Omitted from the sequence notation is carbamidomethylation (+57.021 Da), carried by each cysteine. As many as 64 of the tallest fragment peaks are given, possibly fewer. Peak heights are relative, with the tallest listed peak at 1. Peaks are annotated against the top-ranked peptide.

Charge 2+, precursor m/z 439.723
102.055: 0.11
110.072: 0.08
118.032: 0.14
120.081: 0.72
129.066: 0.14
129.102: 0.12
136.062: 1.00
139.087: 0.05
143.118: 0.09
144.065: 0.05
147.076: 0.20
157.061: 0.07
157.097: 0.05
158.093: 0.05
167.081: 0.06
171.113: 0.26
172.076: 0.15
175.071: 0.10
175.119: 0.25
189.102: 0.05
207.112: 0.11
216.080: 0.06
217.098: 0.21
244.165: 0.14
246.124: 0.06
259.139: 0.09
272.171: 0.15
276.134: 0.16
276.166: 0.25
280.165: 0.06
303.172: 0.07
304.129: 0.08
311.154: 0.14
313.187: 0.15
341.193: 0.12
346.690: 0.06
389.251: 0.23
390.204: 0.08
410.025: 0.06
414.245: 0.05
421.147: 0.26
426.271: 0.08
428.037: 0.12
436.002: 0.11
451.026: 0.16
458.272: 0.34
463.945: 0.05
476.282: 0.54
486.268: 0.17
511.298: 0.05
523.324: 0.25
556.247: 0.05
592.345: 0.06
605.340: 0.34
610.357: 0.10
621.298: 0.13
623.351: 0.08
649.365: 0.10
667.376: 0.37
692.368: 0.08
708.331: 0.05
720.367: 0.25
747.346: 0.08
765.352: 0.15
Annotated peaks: 244.165 -> y2 +PK; 621.298 -> y5 +PLS[+79.9663]; 311.154 -> y5^2+; 708.331 -> y6 +S; 765.352 -> y7 +G; 171.113 -> b2 +IG; 129.102 -> y1-H2O; 313.187 -> y3-H3PO4; 426.271 -> y4-H3PO4; 523.324 -> y5-H3PO4; 610.357 -> y6-H3PO4; 667.376 -> y7-H3PO4; 747.346 -> y7-H2O; 143.118 -> a2
Assignment: IGSPLS[+79.9663]PK - 0.99
Chemical formula: C36H64N9O14P; Monoisotopic mass: 877.4310 Da; Backbone bonds with an ion: 4 of 7; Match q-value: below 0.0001; Source protein: La-related protein 1B (LARP1B, Q659C4); Position in protein: 338-345; Residues whose order the peaks leave open: P4-S6, P7-K8

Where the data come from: Material from Homo sapiens was analysed. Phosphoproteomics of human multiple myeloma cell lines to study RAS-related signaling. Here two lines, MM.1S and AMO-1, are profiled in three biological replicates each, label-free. Sample conditions: health: multiple myeloma; strain: MM.1S; extract: phosphopeptide enrichment (Fe3+-IMAC). The proteins were cleaved with trypsin. Tandem mass spectra were obtained on Q Exactive Plus by means of HCD fragmentation.